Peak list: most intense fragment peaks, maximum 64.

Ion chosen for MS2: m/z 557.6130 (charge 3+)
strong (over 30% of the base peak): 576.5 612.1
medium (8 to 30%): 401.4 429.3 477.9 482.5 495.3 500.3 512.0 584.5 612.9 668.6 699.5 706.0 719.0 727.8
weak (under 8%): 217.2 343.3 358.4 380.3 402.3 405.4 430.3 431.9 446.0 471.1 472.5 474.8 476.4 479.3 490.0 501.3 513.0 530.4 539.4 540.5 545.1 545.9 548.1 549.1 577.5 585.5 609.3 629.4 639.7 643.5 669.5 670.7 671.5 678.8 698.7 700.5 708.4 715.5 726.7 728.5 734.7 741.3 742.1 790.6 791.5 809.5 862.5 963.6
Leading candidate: SEFSSAVTYDPIVQK
Probability correct: 90%
Modified residues: none
Molecular formula: C75H115N17O26
Monoisotopic mass: 1669.8199 Da
Matched intensity: 20%
Measured neutral mass: 1669.817 Da
Residues the ladder does not order: S1-E2, F3-A6, P11-K15
Fragment matches: 719.0 = y13-18^2; 477.9 = b9-18^2; 699.5 = y6; 727.8 = y13^2; 584.5 = y5; 482.5 = y8^2; 708.4 = b7; 862.5 = y7; 609.3 = b6; 431.9 = y7^2; 585.5 = y5 iso1; 809.5 = b8; 963.6 = y8; 217.2 = b2; 700.5 = y6 iso1

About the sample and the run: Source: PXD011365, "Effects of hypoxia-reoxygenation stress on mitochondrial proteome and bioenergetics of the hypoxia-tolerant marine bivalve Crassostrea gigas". Sampled organism(s): Magallana gigas. The proteins had been digested by trypsin. MS2 resolution: low (0.5 m/z tolerance).